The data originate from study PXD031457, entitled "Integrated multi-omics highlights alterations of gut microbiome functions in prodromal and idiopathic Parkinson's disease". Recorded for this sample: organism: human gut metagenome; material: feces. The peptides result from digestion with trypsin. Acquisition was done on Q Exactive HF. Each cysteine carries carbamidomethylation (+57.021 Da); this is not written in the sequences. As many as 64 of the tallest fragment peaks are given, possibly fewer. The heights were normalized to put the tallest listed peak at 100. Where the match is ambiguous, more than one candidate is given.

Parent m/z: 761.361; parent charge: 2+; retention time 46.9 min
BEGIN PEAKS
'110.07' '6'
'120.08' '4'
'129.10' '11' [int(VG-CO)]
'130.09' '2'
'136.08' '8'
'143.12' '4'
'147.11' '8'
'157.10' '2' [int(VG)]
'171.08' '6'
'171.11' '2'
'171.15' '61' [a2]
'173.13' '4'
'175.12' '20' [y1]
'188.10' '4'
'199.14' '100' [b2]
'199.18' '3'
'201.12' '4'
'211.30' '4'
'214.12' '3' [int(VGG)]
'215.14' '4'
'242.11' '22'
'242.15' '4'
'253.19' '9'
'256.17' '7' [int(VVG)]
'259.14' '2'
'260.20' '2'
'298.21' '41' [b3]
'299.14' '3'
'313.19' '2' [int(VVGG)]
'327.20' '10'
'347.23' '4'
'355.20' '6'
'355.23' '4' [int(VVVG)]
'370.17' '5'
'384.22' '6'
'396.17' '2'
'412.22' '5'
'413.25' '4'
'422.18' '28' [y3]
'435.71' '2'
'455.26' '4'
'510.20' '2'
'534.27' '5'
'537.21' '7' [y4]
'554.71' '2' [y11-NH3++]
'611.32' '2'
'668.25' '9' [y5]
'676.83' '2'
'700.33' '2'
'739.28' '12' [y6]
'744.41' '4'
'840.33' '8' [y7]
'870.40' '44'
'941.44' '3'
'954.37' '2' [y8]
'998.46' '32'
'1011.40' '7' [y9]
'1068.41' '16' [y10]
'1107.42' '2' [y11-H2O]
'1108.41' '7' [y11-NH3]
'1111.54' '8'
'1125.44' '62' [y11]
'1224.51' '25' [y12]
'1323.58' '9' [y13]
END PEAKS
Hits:
1. VVVVGGGNTAMDSCR: confident
Modified residues: only the fixed ones
Molecular formula: C60H104N20O22S2
Monoisotopic mass: 1520.7075 Da
Explained intensity: 63%
Bond coverage: 12 of 14
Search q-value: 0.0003
Observed mass: 1520.707 Da
Residues whose order the peaks leave open: S13-C14